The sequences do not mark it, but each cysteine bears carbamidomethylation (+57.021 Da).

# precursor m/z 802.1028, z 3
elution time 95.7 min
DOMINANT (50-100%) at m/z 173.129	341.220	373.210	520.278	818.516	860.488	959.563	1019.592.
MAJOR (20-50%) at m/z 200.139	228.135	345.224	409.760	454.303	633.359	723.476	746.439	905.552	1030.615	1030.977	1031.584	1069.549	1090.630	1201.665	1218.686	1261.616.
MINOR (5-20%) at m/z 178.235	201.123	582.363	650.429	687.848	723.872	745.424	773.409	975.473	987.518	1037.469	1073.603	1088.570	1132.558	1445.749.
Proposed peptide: NLLLQYNSGEELAVNIIFPEK 0.99
Mods: none
Theoretical neutral mass: 2403.2686 Da
Precursor error: +7.5 ppm
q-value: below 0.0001
Source protein: Protein delta homolog 1 (Dlk1, Q09163)
Position in protein: 350-370
Order taken from the database: N1-L2, S8-E10, L12-A13, P19-K21
Fragment matches: 200.139: a2 | 228.135: b2 | 341.220: b3 | 373.210: y3 | 454.303: b4 | 520.278: y4 | 582.363: b5 | 633.359: y5 | 745.424: b6 | 746.439: y6 | 773.409: y14(2+) | 860.488: y7 | 959.563: y8 | 1132.558: b10 | 1261.616: b11 | 1445.749: b13

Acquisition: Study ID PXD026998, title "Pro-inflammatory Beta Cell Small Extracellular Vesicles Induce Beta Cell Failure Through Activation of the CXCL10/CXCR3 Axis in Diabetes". Organism of origin: Mus musculus. Sample conditions: strain: MIN6; material: small extracellular vesicles from beta cells. Protease for the digest: trypsin. MS instrument: Orbitrap Fusion Lumos | fragmentation: HCD.